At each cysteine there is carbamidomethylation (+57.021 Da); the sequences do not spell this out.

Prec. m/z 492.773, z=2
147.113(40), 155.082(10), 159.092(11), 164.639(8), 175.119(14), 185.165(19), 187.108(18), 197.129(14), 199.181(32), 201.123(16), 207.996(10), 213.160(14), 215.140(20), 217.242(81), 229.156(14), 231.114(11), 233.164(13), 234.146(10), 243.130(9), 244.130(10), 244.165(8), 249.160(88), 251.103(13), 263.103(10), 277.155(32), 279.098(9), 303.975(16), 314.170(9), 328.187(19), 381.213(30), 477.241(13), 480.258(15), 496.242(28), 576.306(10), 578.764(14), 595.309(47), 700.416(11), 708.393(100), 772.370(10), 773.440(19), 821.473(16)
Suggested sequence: YLIVDFSK - 0.99
Molecular formula: C48H73N9O13; Calculated mass: 983.5328 Da; Intensity explained: 51%; Bond coverage: 7 of 7; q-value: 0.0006; Neutral mass: 983.531 Da; Residues the ladder does not order: none
Peak annotations: {"708.393": "y6", "249.160": "a2", "595.309": "y5", "147.113": "y1", "277.155": "b2", "381.213": "y3", "496.242": "y4", "185.165": "int. IV-CO", "328.187": "int. IVD", "821.473": "y7", "213.160": "int. IV", "234.146": "y2", "263.103": "int. DF"}

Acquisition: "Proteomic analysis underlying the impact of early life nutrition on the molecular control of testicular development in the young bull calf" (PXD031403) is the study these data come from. In terms of species, the sample is from Bos taurus. Sample conditions: material: testes parenchyma. The proteins had been digested by trypsin. Fragmentation: HCD; instrument: Q Exactive.